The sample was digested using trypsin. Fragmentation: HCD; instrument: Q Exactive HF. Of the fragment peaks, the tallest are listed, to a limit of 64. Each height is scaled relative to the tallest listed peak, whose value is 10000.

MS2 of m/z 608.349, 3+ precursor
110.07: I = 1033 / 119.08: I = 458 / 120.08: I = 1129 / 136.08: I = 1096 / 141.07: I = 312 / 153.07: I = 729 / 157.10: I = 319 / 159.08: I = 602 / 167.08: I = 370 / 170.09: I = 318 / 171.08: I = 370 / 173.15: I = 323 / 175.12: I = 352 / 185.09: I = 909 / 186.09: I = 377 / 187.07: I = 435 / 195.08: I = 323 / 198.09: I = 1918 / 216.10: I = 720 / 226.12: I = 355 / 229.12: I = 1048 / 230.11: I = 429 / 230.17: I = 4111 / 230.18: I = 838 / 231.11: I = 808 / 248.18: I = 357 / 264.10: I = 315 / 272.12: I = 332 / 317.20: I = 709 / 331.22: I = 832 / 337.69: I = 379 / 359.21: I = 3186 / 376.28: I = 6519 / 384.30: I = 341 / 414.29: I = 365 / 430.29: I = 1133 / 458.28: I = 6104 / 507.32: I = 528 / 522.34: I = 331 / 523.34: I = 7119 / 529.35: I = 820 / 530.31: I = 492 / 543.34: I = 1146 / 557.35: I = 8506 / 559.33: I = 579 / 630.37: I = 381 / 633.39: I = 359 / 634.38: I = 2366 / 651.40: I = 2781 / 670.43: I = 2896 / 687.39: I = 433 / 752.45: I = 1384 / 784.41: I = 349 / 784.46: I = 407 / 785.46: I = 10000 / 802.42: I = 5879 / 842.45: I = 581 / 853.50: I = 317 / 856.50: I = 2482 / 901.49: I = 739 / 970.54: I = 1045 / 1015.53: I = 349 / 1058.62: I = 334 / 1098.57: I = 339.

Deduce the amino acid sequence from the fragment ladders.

Converting the precursor at m/z 608.349 (3+) to neutral mass gives 1822.025 Da.

y series, read from the C-terminus, starting from water plus a proton (19.018):
y1 376.28: +357.26 = K(+229.16)
y2 523.34: +147.06 = F
y3 651.40: +128.06 = Q
y4 752.45: +101.05 = T
y5 853.50: +101.05 = T
From the final y ion to the full peptide (MH+): 969.53 = a stretch that the mass alone does not identify

b series read N-terminus first; origin at a proton (1.007):
b1 359.21: +358.20 = E with the terminal +229.16
b2 458.28: +99.07 = V
b3 557.35: +99.07 = V
b4 670.43: +113.08 = L/I
b5 785.46: +115.03 = D
b6 856.50: +71.04 = A
b7 970.54: +114.04 = N

Result: (tmt)-EVVLDANTTQFK(tmt), 1822.024 Da (calculated). The mass differences alone cannot distinguish L from I.

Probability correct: 0.99
Fragment annotation:
- 785.46: b5
- 557.35: b3
- 523.34: y2
- 376.28: y1
- 458.28: b2
- 230.17: intact tag
- 359.21: b1
- 670.43: b4
- 651.40: y3
- 856.50: b6
- 634.38: y3-NH3
- 198.09: internal NT-H2O
- 752.45: y4
- 430.29: a2
- 120.08: F immonium
- 229.12: internal LD
- 970.54: b7
- 331.22: a1
- 529.35: a3
- 216.10: internal NT
- 159.08: internal DA-CO
- 187.07: internal DA
- 230.11: internal TQ
- 186.09: internal AN
- 633.39: y3-H2O
- 853.50: y5